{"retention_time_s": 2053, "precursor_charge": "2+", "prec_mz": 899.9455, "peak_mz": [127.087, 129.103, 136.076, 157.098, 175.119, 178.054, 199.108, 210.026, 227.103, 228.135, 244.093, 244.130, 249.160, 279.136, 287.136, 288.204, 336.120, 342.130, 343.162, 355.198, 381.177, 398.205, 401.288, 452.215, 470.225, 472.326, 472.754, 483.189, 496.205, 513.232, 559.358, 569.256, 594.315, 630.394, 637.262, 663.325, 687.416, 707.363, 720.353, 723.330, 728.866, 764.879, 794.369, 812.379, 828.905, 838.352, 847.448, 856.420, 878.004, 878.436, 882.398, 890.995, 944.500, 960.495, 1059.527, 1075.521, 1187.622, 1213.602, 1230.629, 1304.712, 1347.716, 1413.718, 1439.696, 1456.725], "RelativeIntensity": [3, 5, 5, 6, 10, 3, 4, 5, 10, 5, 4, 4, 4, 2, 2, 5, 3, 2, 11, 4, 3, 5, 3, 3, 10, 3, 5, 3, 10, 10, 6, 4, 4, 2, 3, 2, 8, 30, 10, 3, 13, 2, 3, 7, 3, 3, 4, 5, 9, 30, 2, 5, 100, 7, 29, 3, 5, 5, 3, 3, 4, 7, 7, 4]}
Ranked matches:
1) VGADPEK[+43.0058]DPC[+57.0215]GASAILR 0.90
Modified residues: carbamylation on K7 and carbamidomethylation on C10
Formula: C74H123N23O27S
Cleavages seen: 14 of 16
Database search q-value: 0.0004
Protein: Uncharacterized protein (NITINOP_0477, A0A0S4KQ22)
Location: 71-87
Observed mass: 1797.876 Da
Peak identities:
mz,ion
129.103,a2+
157.098,b2+
175.119,y1+
199.108,int PE-CO
227.103,int PE
228.135,b3+
244.093,int GAD
287.136,int K[+43.0058]D
288.204,y2+
342.130,int DPE
343.162,b4+
398.205,int PEK[+43.0058]
401.288,y3+
472.326,y4+
472.754,y9++
513.232,int DPEK[+43.0058]
559.358,y5+
569.256,b6+
630.394,y6+
687.416,y7+
720.353,y13-NH3++
723.330,b7-NH3+
728.866,y13++
838.352,b8-NH3+
847.448,y8+
944.500,y9+
1059.527,y10+
1213.602,y11-NH3+
1230.629,y11+
1439.696,y13-NH3+
1456.725,y13+

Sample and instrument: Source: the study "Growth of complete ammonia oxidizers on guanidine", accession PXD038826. The sample originates from Candidatus Nitrospira inopinata. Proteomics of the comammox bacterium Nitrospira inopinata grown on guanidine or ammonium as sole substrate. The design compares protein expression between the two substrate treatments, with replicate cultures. Digestion enzyme: trypsin. MS instrument: Q Exactive HF | fragmentation: HCD.